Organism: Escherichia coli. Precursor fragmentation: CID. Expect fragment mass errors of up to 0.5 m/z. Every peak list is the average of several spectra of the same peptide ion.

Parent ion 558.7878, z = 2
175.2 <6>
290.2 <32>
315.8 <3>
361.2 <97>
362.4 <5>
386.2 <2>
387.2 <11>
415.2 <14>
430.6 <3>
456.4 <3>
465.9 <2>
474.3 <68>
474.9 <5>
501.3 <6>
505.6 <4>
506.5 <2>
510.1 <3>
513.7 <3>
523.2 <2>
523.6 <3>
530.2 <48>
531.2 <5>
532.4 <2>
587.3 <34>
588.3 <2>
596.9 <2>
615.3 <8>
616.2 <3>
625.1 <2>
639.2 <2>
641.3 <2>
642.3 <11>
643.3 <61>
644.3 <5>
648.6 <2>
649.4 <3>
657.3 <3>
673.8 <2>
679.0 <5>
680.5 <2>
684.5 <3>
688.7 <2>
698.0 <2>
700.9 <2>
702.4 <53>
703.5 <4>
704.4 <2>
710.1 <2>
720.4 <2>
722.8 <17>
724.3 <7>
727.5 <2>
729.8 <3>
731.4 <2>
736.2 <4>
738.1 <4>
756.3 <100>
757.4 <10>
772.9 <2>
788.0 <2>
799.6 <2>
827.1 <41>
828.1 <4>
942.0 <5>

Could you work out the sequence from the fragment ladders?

Charge 2+ and m/z 558.7878 put the neutral mass of the precursor at 1115.561 Da.

y series, read from the C-terminus, beginning at water plus a proton (19.018):
y1 175.2: +156.2 = R
y2 290.2: +115.0 = D
y3 361.2: +71.0 = A
y4 474.3: +113.1 = L/I
y5 587.3: +113.0 = L/I
y6 702.4: +115.1 = D
Interval from the last y ion to the full peptide (MH+): 414.2 = residues left unassigned

b ions, from the N-terminus, starting at a proton (1.007):
b ion 415.2: +414.2 = residues left unassigned
b ion 530.2: +115.0 = D
b ion 643.3: +113.1 = L/I
b ion 756.3: +113.0 = L/I
From the last b ion up to MH+ less water: 342.3 = maybe R + W; order not shown

These steps get as far as [414.2]DLLADR, leaving the gaps open. I and L are not distinguished.

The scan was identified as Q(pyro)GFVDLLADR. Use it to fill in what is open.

Gap 414.2 -> Q(pyro)GFV (414.190)
The peptide's calculated mass is 1115.561 Da.

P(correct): 99%
Peak labels:
y1: 175.2
y2: 290.2
y3: 361.2
y4: 474.3
y5: 587.3
y6: 702.4
y8++: 474.9
b4: 415.2
b5: 530.2
b6: 643.3
b7: 756.3
a4: 387.2
a6: 615.3
y3 iso1: 362.4
b5 iso1: 531.2
y5 iso1: 588.3
b6 iso1: 644.3
y6 iso1: 703.5
b7 iso1: 757.4